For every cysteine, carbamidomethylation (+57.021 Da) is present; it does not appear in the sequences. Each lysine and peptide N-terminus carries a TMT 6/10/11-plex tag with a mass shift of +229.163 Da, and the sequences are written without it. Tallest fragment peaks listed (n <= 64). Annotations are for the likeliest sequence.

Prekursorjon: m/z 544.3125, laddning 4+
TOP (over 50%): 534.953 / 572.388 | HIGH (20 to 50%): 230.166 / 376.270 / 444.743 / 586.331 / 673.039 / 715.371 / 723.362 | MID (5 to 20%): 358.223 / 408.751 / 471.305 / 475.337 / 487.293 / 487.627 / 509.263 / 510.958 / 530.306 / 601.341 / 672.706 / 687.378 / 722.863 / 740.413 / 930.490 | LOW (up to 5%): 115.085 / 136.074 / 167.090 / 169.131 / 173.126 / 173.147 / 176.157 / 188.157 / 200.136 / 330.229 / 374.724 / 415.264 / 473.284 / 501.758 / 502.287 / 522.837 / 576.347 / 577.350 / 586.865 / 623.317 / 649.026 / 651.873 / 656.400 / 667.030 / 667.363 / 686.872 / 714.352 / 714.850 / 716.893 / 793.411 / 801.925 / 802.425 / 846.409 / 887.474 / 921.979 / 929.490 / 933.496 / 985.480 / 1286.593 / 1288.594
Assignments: 376.270 [y1], 475.337 [y2], 572.388 [y3], 522.837 [y5^2], 586.865 [y6^2], 487.293 [y8^3], 530.306 [y9^3], 358.223 [b1], 471.305 [b2], 586.331 [b3], 715.371 [b4], 846.409 [b5], 501.758 [b6^2], 801.925 [b9^2], 534.953 [b9^3], 656.400 [y7-NH3^2], 985.480 [b6-NH3], 793.411 [b9-NH3^2], 330.229 [a1], 687.378 [a4], 473.284 [KD internal], 601.341 [QKD internal], 230.166 [tag ion], 487.627 [y8^3 iso1], 802.425 [b9^2 iso1]
Best hit: QLDEMRQKDPVK
Probability correct: 0.99
Could also be: none
Calculated mass: 2173.2498 Da; Share of listed intensity explained: 63%; Bond coverage: 10 of 11; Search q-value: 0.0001

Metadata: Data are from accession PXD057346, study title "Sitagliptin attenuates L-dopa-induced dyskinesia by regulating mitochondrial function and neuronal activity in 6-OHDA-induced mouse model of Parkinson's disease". Material from Mus musculus was analysed. Experimental condition: run type: fraction series; material: striatum; mixed conditions: vehicle + L-dopa and sitagliptin + L-dopa; fraction: fraction 01. enzyme=trypsin. MS2 spectra: HCD, acquired on Orbitrap Exploris 240.